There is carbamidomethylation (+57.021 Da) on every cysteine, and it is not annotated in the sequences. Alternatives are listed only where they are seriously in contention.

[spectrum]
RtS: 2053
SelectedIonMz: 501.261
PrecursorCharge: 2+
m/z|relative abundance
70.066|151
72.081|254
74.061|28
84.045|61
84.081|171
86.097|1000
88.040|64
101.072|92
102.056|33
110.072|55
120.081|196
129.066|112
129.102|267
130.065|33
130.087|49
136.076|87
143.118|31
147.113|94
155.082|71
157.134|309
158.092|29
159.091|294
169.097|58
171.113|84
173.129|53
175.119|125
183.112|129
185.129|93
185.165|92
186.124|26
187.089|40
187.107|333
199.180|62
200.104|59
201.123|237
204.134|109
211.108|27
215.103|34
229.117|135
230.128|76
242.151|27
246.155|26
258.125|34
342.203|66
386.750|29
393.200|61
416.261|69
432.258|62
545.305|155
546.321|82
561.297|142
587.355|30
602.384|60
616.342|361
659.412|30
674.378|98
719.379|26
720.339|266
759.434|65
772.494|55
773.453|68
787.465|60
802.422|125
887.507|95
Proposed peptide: GAAWAEAVAR
Est. probability: 99%
Modified residues: none | Monoisotopic mass: 1000.5090 Da | Share of listed intensity explained: 26% | Cleavages seen: 7 of 9 | From protein: Fatty acid oxidation complex alpha-subunit (FRAAL2096, Q0RNZ0)
Fragment annotation: 72.08 imm V, 84.05 imm E-H2O, 101.07 a2, 102.06 imm E, 129.07 b2, 158.09 y1-NH3, 159.09 imm W, 175.12 y1, 200.10 b3, 242.15 internal-AVA, 246.16 y2, 393.20 y7-NH3++, 416.26 y4, 545.31 y5, 616.34 y6, 802.42 y7

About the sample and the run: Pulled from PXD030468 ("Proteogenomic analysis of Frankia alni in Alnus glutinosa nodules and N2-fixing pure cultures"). Origin (species): Frankia alni. The sample: strain: ACN14a. For digestion, trypsin was used. The mass spectrometer was Q Exactive HF.